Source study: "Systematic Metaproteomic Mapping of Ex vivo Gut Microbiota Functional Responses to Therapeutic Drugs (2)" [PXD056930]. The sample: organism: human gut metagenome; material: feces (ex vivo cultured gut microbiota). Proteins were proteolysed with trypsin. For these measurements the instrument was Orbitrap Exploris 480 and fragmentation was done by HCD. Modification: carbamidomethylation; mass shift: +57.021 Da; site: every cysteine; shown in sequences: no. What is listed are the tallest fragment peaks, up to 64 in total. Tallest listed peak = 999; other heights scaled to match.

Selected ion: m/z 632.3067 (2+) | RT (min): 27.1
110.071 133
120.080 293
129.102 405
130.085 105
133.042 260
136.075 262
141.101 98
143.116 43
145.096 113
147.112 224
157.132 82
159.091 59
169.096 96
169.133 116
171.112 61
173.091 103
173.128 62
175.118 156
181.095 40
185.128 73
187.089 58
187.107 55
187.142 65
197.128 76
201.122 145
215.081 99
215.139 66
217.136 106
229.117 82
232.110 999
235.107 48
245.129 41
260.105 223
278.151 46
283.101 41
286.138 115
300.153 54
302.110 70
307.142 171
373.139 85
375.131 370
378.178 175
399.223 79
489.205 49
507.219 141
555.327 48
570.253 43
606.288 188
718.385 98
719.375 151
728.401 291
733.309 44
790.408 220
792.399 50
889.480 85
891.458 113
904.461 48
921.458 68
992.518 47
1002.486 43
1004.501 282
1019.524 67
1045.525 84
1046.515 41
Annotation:
147.112  y1 +K
307.142  y2 +C
378.178  y3 +A
507.219  y4 +E
606.288  y5 +V
719.375  y6 +I
790.408  y7 +A
889.480  y8 +V
1004.501  y9 +D
260.105  b2 +CV
375.131  b3 +D
129.102  y1-H2O
130.085  y1-NH3
489.205  y4-H2O
133.042  a1
232.110  a2
143.116  internal VA-CO
157.132  internal AI-CO
171.112  internal VA
185.128  internal AI
201.122  internal VE-CO
229.117  internal VE
286.138  internal DVA
300.153  internal VEA
399.223  internal DVAI
Top hit: CVDVAIVEACK
Certainty: almost certain
Mass error: -0.8 ppm | Matched intensity: 58% | Neutral mass: 1262.599 Da | Residues whose order the peaks leave open: C1-V2